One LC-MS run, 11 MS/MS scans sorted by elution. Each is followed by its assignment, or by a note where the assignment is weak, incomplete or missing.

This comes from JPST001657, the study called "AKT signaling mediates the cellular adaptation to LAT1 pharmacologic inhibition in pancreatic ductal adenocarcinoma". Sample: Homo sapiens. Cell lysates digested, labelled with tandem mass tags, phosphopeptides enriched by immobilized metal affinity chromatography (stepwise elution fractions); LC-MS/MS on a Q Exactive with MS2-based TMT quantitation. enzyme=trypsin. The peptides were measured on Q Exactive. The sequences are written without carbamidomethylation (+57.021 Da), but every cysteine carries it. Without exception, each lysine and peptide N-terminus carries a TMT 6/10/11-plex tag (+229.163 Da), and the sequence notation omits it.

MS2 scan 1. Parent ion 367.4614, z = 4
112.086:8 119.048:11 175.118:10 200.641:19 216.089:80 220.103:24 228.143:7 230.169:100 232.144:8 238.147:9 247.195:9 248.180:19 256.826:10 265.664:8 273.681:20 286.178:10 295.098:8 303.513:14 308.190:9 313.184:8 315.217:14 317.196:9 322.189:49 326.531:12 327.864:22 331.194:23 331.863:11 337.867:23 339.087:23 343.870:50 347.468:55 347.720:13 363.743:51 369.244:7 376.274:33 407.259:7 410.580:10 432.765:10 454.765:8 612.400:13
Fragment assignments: Imm-R-17 at 112.086 | whole tag at 230.169 | y3^2+ at 315.217 | b4-98^2+ at 322.189 | y4^2+ at 363.743 | y1 at 376.274 | y3-17 at 612.400
Proposed sequence: RTSS[+79.9663]PPRK 45%; or RTS[+79.9663]SPPRK 30%; or RT[+79.9663]SSPPRK 10%
Positional isomers that this scan does not fully resolve.
Organism: Homo sapiens; Precursor neutral mass: 1465.816 Da

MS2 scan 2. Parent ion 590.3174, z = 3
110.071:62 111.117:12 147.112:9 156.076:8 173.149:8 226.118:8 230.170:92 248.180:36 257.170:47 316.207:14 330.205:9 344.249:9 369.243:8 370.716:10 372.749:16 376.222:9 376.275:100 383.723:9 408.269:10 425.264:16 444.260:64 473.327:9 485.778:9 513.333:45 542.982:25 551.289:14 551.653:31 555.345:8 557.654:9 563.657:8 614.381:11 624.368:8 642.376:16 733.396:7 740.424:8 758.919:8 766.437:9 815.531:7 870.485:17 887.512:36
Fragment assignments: Imm-H at 110.071 | whole tag at 230.170 | y2^2+ at 257.170 | b4^2+ at 330.205 | y1 at 376.275 | b6^2+ at 444.260 | b7-98^2+ at 485.778 | y2 at 513.333 | b3-17 at 555.345 | p-98^3+ at 557.654 | y3 at 614.381 | b4-17 at 642.376 | b6-17 at 870.485 | b6 at 887.512
Proposed sequence: RVSSLDT[+79.9663]STHK 75%; or RVSSLDTS[+79.9663]THK 20%
Positional isomers that this scan does not fully resolve.
Organism: Homo sapiens; Precursor neutral mass: 1767.930 Da

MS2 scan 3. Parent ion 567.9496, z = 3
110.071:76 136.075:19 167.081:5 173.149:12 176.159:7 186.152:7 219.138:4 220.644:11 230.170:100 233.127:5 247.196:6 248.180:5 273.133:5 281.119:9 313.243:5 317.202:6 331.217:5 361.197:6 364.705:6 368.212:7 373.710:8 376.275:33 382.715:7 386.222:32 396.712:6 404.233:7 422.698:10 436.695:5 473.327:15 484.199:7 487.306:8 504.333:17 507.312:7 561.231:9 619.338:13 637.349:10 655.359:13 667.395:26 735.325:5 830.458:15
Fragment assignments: Imm-H at 110.071 | Imm-Y at 136.075 | whole tag at 230.170 | b1 at 317.202 | y1 at 376.275 | b2-98 at 386.222 | b6^2+ at 436.695 | b2 at 484.199 | y2-17 at 487.306 | y2 at 504.333 | b5-98 at 637.349 | y3 at 667.395 | b5 at 735.325 | y4 at 830.458
Proposed sequence: SS[+79.9663]PPGHYYQK 95%
Precursor error: -3.5 ppm; Backbone bonds with an ion: 7 of 9; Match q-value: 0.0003; Organism: Homo sapiens; Precursor neutral mass: 1700.827 Da

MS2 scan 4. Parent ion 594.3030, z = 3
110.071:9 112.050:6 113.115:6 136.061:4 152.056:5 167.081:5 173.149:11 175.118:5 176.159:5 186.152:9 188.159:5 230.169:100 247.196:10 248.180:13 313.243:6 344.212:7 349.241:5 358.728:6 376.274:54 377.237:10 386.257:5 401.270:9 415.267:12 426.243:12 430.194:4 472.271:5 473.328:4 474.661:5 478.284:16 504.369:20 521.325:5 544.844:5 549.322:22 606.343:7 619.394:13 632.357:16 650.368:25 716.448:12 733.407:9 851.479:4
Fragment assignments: no ion series assigned
Proposed sequence: unknown
Precursor neutral mass: 1779.887 Da

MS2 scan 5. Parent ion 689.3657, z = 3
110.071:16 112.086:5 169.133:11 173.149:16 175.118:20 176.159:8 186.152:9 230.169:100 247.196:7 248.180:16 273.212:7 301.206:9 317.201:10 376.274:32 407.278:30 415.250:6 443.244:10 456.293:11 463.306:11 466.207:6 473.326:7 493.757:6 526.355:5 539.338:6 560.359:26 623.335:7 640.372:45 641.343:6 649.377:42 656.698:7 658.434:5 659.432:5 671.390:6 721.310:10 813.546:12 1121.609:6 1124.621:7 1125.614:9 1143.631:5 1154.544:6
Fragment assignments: no ion series assigned
Proposed sequence: no peptide assigned
Precursor neutral mass: 2065.075 Da

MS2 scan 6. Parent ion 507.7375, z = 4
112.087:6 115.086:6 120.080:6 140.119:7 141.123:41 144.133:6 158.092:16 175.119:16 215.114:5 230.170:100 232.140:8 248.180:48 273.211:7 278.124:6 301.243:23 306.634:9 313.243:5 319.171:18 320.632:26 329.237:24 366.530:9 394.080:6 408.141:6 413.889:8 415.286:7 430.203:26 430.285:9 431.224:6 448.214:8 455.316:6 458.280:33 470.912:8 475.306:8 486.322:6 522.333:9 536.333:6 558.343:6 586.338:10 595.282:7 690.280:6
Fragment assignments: no ion series assigned
Proposed sequence: unassigned
Precursor neutral mass: 2026.921 Da

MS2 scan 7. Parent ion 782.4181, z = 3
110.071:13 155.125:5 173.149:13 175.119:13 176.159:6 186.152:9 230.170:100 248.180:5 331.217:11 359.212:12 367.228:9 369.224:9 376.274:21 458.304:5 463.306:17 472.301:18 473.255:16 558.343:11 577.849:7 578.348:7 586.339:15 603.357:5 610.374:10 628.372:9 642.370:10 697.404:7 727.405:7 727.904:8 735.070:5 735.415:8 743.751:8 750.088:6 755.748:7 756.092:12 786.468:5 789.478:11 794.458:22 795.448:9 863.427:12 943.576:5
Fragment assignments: whole tag at 230.170 | a1 at 331.217 | b1 at 359.212 | y1 at 376.274 | y2 at 463.306 | b4^2+ at 472.301 | b2 at 473.255 | a3 at 558.343 | b6^2+ at 577.849 | b6^2+ M+1 at 578.348 | b3 at 586.339 | y3 at 610.374 | b7^2+ at 642.370 | y4 at 697.404 | b9-98^2+ at 727.405 | b9-98^2+ M+1 at 727.904 | y5 at 794.458
Proposed sequence: ENIKPNETS[+79.9663]PSFSK 80%; or ENIKPNET[+79.9663]SPSFSK 15%
Positional isomers that this scan does not fully resolve.
Organism: Homo sapiens; Precursor neutral mass: 2344.232 Da

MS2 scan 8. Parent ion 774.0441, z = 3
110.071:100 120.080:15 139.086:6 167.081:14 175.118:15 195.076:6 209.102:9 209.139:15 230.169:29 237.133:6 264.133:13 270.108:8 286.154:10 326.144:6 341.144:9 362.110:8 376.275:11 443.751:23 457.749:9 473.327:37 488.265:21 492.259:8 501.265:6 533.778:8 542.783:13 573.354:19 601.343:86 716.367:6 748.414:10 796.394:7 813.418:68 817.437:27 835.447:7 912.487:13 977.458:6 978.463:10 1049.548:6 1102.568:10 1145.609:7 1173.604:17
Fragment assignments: Imm-H at 110.071 | Imm-F at 120.080 | y1 at 175.118 | int AH at 209.102 | int HV-28 at 209.139 | whole tag at 230.169 | int HV at 237.133 | int PDG at 270.108 | y2-17 at 286.154 | int PDGA at 341.144 | b4 at 488.265 | a5 at 573.354 | b5 at 601.343 | y7 at 716.367 | b6 at 748.414 | y8-17 at 796.394 | y8 at 813.418 | b7-98 at 817.437 | y9 at 912.487 | y10 at 1049.548 | b10-98 at 1102.568 | b11-98 at 1173.604
Proposed sequence: GSGGLFS[+79.9663]PSTAHVPDGALGQR 50%; or GSGGLFSPS[+79.9663]TAHVPDGALGQR 40%; or GSGGLFSPST[+79.9663]AHVPDGALGQR 10%
Positional isomers that this scan does not fully resolve.
Organism: Homo sapiens; Precursor neutral mass: 2319.110 Da

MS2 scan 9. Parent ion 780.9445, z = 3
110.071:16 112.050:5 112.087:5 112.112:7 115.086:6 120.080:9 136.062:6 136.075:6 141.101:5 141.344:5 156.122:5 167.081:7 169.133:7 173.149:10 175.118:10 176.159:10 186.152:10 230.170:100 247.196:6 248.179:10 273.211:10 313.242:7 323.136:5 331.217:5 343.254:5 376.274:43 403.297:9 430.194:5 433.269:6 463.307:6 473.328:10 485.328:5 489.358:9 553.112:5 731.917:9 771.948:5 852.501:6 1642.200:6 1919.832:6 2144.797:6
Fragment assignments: no ion series assigned
Proposed sequence: no reliable match
Precursor neutral mass: 2339.812 Da

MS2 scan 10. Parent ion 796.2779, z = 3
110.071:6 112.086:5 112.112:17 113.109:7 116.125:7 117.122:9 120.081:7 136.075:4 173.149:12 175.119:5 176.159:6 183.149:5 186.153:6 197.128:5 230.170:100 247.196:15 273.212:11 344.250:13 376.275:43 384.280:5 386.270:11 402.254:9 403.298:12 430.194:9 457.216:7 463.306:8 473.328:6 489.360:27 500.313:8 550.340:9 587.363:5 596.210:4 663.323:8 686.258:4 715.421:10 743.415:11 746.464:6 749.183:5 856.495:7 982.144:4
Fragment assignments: no ion series assigned
Proposed sequence: unknown
Precursor neutral mass: 2385.812 Da

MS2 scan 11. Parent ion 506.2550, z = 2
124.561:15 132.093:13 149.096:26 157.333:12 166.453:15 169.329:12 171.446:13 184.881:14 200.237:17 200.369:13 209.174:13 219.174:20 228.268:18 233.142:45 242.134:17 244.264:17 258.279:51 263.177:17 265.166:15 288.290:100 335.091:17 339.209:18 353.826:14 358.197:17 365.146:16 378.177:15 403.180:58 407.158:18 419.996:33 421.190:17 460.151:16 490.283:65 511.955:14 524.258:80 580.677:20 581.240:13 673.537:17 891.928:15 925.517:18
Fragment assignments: no ion series assigned
Proposed sequence: unidentified
Precursor neutral mass: 1010.495 Da